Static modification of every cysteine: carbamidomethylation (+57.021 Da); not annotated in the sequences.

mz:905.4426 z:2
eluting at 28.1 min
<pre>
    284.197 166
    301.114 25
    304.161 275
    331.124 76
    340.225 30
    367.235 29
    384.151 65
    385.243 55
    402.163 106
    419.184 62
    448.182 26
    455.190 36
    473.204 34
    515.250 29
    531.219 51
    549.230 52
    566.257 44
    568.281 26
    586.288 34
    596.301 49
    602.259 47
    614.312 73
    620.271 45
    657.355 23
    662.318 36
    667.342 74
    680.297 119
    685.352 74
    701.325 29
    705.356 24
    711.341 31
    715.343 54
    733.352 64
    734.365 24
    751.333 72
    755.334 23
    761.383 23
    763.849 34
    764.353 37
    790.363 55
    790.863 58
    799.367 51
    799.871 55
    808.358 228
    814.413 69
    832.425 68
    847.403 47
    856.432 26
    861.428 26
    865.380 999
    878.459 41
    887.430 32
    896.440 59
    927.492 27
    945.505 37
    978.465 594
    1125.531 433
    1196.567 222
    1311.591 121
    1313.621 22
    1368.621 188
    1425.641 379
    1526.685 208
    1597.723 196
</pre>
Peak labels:
mz,ion
865.380,y8
978.465,y9
1125.531,y10
1425.641,y14
304.161,y2
808.358,y7
1196.567,y11
1526.685,y15
1597.723,y16
1368.621,y13
284.197,b3
1311.591,y12
680.297,y5
402.163,y3-NH3
331.124,internal-TGGD
667.342,b8-H2O
685.352,b8
614.312,b7
751.333,y6
814.413,b9-H2O
832.425,b9
419.184,y3
896.440,parent-H2O++
385.243,b4
799.871,y16++ isotope
549.230,y4-NH3
799.367,y16++
596.301,b7-H2O
847.403,y17-NH3++
566.257,y4
945.505,b10
764.353,y15++ isotope
763.849,y15++
367.235,b4-H2O
927.492,b10-H2O
448.182,internal-ANFD
301.114,internal-GGDA
657.355,a8
755.334,y15-NH3++
Interpretation: VLATGGDAFLGGANFDER
Estimated probability: 99%
Modified residues: none | Theoretical neutral mass: 1808.8693 Da | Precursor error: +0.7 ppm | Intensity explained: 85% | Backbone bonds with an ion: 15 of 17 | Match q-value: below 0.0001 | Organism: Myxococcus xanthus | Observed mass: 1808.871 Da | Residues the ladder does not order: V1-L2, E17-R18

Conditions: The sample material stems from Myxococcus xanthus DK 1622. The sample: strain: DK1622 background; material: cells. The proteins underwent trypsin digestion. These are HCD spectra acquired on Orbitrap Exploris 480.